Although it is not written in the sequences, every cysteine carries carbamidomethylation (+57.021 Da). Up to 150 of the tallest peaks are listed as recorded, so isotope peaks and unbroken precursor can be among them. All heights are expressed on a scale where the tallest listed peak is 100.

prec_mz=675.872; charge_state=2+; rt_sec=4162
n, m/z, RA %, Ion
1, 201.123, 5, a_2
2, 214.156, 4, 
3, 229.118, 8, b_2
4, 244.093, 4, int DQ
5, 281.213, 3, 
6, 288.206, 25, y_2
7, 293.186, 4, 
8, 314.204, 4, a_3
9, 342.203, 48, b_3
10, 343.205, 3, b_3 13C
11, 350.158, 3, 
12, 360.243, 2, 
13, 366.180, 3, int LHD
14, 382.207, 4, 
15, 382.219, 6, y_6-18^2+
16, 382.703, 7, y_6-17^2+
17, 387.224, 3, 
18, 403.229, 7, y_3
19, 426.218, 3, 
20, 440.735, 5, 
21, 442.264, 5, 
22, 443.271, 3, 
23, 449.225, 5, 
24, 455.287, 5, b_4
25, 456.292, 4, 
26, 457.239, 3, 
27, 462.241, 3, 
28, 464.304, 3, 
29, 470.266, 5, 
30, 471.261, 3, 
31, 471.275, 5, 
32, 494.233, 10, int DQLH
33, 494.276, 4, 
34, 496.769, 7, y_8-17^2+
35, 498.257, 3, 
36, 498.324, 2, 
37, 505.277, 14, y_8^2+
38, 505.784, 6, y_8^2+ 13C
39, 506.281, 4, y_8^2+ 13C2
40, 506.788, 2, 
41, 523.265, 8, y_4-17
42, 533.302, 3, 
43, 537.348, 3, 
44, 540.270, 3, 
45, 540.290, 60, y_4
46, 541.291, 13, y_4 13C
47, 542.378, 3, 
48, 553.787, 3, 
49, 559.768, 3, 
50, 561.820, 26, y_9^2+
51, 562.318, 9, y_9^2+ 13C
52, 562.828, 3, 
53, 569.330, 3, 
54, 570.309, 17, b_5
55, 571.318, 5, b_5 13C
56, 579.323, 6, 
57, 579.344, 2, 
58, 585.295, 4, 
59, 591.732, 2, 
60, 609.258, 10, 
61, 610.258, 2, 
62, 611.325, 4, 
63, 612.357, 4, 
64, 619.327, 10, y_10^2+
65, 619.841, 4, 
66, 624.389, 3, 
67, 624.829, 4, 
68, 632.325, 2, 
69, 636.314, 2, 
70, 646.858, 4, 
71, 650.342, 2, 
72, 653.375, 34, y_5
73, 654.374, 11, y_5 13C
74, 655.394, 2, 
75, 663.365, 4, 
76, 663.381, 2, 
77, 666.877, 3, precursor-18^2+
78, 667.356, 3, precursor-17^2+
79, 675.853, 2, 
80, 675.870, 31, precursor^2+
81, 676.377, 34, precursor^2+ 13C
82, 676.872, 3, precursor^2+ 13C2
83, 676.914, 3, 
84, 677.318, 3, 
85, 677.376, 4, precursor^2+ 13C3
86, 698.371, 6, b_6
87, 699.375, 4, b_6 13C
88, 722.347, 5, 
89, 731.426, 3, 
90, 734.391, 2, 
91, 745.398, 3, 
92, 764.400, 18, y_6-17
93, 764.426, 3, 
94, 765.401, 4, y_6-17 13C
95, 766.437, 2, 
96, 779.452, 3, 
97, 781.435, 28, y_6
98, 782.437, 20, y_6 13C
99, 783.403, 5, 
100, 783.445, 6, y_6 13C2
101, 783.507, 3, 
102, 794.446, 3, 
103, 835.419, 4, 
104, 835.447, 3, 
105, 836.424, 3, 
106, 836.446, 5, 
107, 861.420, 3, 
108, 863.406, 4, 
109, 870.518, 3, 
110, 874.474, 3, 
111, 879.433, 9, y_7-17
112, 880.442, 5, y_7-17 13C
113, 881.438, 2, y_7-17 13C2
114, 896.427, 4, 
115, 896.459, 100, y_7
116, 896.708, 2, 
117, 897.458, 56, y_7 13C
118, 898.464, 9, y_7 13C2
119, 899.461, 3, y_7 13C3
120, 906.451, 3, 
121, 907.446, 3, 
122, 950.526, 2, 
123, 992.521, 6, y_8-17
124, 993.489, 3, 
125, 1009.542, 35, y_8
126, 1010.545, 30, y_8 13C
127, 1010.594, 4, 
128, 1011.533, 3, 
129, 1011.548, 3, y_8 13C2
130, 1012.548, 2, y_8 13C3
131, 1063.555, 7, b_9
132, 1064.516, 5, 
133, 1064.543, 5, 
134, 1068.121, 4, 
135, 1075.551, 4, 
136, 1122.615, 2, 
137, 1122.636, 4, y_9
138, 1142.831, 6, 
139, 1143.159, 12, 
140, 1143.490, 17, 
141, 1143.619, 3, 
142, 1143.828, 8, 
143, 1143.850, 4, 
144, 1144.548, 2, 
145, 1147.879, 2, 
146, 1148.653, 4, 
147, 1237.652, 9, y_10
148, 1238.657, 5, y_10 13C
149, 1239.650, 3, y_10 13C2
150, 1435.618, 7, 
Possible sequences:
- LDILDQLHDIR, probability 99%
Calculated monoisotopic mass: 1349.7303 Da
Share of listed intensity explained: 70%
Bond coverage: 9 of 10
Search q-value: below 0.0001
Stretches of unproven order: I10-R11

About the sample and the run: In terms of species, the sample is from Adineta vaga. Experimental condition: material: whole animal soluble protein extract. The sample was digested using trypsin. MS used: timsTOF Pro.